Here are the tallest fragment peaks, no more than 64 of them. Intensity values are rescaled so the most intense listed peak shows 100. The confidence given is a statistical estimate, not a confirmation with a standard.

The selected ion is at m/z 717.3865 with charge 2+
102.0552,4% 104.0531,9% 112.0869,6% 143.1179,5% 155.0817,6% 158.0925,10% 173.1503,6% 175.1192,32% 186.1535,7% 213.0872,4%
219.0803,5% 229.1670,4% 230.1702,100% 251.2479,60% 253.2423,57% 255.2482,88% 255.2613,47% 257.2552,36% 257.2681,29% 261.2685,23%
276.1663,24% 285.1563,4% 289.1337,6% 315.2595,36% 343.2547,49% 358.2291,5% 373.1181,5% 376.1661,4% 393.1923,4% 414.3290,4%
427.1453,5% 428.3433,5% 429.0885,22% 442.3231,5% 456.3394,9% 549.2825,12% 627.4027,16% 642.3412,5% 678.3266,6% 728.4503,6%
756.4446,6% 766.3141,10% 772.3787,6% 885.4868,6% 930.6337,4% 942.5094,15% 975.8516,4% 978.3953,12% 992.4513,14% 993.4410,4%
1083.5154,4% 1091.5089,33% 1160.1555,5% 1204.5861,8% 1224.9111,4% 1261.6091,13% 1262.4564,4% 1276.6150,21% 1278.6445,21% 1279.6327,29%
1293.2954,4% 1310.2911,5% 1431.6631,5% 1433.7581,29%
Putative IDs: {"(+229.16)-IVGQEEGVSMR": "very high, 99%"}
Precursor mass error: +2.6 ppm
Cleavages seen: 8 of 10
Protein: Threonine synthase like 1 (A0A3Q2CPL6)
Species: Cyprinodon variegatus
Observed mass: 1432.758 Da
Peak assignments:
102.0552,4%(Imm-E) 104.0531,9%(Imm-M) 112.0869,6%(Imm-R-NH3) 143.1179,5%(?) 155.0817,6%(?) 158.0925,10%(y1-NH3) 173.1503,6%(?) 175.1192,32%(y1) 186.1535,7%(?) 213.0872,4%(?)
219.0803,5%(?) 229.1670,4%(?) 230.1702,100%(whole tag) 251.2479,60%(?) 253.2423,57%(?) 255.2482,88%(?) 255.2613,47%(?) 257.2552,36%(?) 257.2681,29%(?) 261.2685,23%(?)
276.1663,24%(?) 285.1563,4%(internal-VGQ) 289.1337,6%(y2-NH3) 315.2595,36%(a1) 343.2547,49%(b1) 358.2291,5%(?) 373.1181,5%(?) 376.1661,4%(y3-NH3) 393.1923,4%(y3) 414.3290,4%(a2)
427.1453,5%(?) 428.3433,5%(?) 429.0885,22%(?) 442.3231,5%(b2) 456.3394,9%(?) 549.2825,12%(y5) 627.4027,16%(b4) 642.3412,5%(?) 678.3266,6%(y6) 728.4503,6%(a5)
756.4446,6%(b5) 766.3141,10%(?) 772.3787,6%(?) 885.4868,6%(b6) 930.6337,4%(?) 942.5094,15%(b7) 975.8516,4%(?) 978.3953,12%(?) 992.4513,14%(y9) 993.4410,4%(?)
1083.5154,4%(?) 1091.5089,33%(y10) 1160.1555,5%(?) 1204.5861,8%(?) 1224.9111,4%(?) 1261.6091,13%(?) 1262.4564,4%(?) 1276.6150,21%(?) 1278.6445,21%(?) 1279.6327,29%(?)
1293.2954,4%(?) 1310.2911,5%(?) 1431.6631,5%(?) 1433.7581,29%(prec)

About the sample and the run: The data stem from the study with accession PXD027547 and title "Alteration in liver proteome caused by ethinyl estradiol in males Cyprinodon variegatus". Source species: Cyprinodon variegatus. Sample conditions: run type: fraction series; material: liver; sex: male; TMT mix: 5 ethinyl estradiol 100 ng/L pools and 5 solvent control (DMSO) pools; time: 7 days exposure. Digestion of the proteins employed trypsin. Measured on LTQ Orbitrap Elite.